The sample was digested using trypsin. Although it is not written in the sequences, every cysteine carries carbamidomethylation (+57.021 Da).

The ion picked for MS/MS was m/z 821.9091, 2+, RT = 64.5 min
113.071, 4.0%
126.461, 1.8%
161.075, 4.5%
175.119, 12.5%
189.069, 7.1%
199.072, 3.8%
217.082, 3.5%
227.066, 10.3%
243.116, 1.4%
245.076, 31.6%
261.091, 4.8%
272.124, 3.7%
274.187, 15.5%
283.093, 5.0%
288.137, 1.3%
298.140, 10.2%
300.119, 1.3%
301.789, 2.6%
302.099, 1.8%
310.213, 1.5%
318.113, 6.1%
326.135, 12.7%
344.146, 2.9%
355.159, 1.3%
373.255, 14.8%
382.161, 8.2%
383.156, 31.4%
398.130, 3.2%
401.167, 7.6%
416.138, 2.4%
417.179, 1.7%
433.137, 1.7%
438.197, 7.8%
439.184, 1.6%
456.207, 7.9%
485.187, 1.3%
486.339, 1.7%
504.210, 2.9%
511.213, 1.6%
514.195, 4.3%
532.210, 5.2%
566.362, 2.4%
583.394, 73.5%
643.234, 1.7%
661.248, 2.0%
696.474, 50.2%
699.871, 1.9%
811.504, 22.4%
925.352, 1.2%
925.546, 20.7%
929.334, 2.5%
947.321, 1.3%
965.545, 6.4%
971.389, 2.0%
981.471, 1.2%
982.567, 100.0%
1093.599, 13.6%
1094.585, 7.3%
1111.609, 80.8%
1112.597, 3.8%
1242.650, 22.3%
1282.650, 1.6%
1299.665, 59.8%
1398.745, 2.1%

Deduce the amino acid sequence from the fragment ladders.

Precursor m/z = 821.9091, charge = 2+, neutral mass = 1641.804 Da.

Here is the y series, read from the C-terminus and starting from water plus a proton (19.018):
y1 175.119: +156.101 = R
y2 274.187: +99.068 = V
y3 373.255: +99.068 = V
y4 486.339: +113.084 = L/I
y5 583.394: +97.055 = P
y6 696.474: +113.080 = L/I
y7 811.504: +115.030 = D
y8 925.546: +114.042 = N
y9 982.567: +57.021 = G
y10 1111.609: +129.042 = E
y11 1242.650: +131.041 = M
y12 1299.665: +57.015 = G
y13 1398.745: +99.080 = V
The last y ion falls 244.07 short of MH+, which corresponds to a gap consistent with D + E

b-ion series, N-terminus onward, starting at 1.007 (a proton):
b2 245.076: +244.069 = a gap consistent with D + E, or M(+15.99) + P
b3 344.146: +99.070 = V
b4 401.167: +57.021 = G
b5 532.210: +131.043 = M
b6 661.248: +129.038 = E

Combined: <gap 244.069>VGMEGNDLPLVVR. These steps give only the mass of each gap. L = Leu or Ile.

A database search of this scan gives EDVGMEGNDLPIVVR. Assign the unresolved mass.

244.069 = ED (calculated 244.070)
The peptide's calculated mass is 1641.803 Da.

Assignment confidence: high
What each peak is:
161.075  int. GM-CO
175.119  y1
189.069  int. GM
217.082  a2
227.066  b2-H2O
245.076  b2
261.091  int. ME
272.124  int. DVG
274.187  y2
288.137  int. VGM
310.213  int. PIV
318.113  int. GME
326.135  b3-H2O
344.146  b3
373.255  y3
383.156  b4-H2O
401.167  b4
416.138  int. EGND
417.179  int. VGME
486.339  y4
504.210  a5
514.195  b5-H2O
532.210  b5
566.362  y5-NH3
583.394  y5
643.234  b6-H2O
661.248  b6
696.474  y6
699.871  y13++
811.504  y7
925.546  y8
929.334  b9-H2O
965.545  y9-NH3
982.567  y9
1093.599  y10-H2O
1094.585  y10-NH3
1111.609  y10
1242.650  y11
1282.650  y12-NH3
1299.665  y12
1398.745  y13